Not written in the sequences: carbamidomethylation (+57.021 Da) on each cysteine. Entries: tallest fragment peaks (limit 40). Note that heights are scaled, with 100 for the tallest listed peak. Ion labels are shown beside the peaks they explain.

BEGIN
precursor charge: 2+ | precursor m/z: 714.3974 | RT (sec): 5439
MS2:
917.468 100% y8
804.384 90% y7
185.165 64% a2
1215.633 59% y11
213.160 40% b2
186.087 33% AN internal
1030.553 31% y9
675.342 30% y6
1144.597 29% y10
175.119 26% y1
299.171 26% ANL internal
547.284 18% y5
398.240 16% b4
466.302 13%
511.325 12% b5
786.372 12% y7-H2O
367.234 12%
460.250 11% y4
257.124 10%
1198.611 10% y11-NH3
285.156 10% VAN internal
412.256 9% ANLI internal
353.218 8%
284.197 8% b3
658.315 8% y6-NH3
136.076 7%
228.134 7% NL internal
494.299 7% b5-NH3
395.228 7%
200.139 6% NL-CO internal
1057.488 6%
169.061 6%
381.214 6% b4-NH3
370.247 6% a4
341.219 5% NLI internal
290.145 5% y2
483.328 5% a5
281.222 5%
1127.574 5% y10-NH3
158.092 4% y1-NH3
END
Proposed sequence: LVANLIEQSGIDR
Confidence: firm, 99%
Modifications: none; Theoretical neutral mass: 1426.7780 Da; Explained intensity: 90%; Cleavages seen: 10 of 12; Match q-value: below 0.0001; From protein: Ribose-phosphate pyrophosphokinase (prsA, A0AAI8MN56); Position in protein: 111-123; Precursor neutral mass: 1426.780 Da; Order not shown by the fragments: L1-V2, G10-I11

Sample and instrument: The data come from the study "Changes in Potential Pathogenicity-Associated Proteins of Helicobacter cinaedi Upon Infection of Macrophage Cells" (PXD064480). The analysed material came from Helicobacter cinaedi CCUG 18818 = ATCC BAA-847. Recorded for this sample: strain: ATCC BAA-847. Digestion protease: trypsin. The data come from Q Exactive HF.